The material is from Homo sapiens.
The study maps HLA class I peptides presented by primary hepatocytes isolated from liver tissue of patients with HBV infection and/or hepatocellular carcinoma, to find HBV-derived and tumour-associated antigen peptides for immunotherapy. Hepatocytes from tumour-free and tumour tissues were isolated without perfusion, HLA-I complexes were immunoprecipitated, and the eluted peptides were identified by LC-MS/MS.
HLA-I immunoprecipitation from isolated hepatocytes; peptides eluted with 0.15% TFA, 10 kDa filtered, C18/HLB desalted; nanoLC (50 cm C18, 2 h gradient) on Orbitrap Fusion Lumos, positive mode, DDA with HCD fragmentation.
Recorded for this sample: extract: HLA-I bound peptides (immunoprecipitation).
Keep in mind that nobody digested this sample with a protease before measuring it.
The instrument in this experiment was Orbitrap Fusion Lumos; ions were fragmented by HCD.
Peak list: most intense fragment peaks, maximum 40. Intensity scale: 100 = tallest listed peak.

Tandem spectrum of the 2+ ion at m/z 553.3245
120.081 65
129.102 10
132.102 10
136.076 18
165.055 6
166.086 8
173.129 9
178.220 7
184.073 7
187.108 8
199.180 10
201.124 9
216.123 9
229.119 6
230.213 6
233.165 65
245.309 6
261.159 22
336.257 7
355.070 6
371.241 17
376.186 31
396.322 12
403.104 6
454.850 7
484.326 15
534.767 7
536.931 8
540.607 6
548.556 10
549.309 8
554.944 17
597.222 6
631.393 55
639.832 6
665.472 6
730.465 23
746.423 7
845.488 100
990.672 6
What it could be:
  FLDVFLPRV | 99%
Mods: none | Monoisotopic mass: 1104.6332 Da | Error: +1.2 ppm | Share of listed intensity explained: 63% | Backbone bonds with an ion: 5 of 8 | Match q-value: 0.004 | Protein: DNA-dependent protein kinase catalytic subunit (PRKDC, P78527) | Location: 906-914 | Order not fixed by the main ion series: F1-L2, P7-V9
Peak annotations: 371.241 y3, 484.326 y4, 631.393 y5, 730.465 y6, 845.488 y7, 261.159 b2, 376.186 b3, 233.165 a2, 201.124 int. LD-28, 229.119 int. LD, 120.081 imm(F)